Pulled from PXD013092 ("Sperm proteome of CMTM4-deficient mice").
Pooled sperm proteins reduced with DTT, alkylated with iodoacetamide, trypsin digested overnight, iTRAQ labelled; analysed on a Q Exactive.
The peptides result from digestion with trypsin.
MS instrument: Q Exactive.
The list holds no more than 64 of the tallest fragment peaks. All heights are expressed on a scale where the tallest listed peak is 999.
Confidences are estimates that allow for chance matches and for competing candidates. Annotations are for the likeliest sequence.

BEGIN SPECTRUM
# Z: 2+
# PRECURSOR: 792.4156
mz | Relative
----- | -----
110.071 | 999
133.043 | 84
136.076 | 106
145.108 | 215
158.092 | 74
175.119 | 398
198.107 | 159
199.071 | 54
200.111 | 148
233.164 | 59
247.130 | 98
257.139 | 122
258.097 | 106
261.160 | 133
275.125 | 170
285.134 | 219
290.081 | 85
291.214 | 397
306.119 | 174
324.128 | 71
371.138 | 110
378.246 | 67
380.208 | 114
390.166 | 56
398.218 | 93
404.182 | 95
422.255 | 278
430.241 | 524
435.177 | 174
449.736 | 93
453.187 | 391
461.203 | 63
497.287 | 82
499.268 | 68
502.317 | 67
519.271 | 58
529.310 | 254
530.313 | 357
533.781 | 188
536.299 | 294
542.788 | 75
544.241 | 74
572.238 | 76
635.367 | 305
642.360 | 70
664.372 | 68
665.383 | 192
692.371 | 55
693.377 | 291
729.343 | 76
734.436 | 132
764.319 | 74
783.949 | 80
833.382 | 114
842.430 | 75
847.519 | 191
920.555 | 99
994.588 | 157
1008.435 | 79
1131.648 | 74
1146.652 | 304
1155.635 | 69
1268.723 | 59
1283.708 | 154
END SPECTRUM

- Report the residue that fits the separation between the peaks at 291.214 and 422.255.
  Peak-to-peak difference 131.041; matches methionine (M), residue mass 131.040.

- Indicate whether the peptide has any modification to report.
  Yes, list an iTRAQ 4-plex tag on K11.

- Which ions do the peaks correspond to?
  * 291.214 = y1
* 422.255 = y2
* 536.299 = y3
* 635.367 = y4
* 734.436 = y5
* 847.519 = y6
* 994.588 = y7
* 1131.648 = y8
* 453.187 = b3
* 519.271 = y3-NH3
* 435.177 = b3-H2O
* 572.238 = b4-H2O
* 398.218 = internal HFL
* 461.203 = internal WHH
* 497.287 = internal HFLV
* 110.071 = imm(H)
* 145.108 = tag ion

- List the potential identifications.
  1) EWHHFLVVNMK(+144.10): 0.99

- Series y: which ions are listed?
  y1, y2, y3, y4, y5, y6, y7 and y8.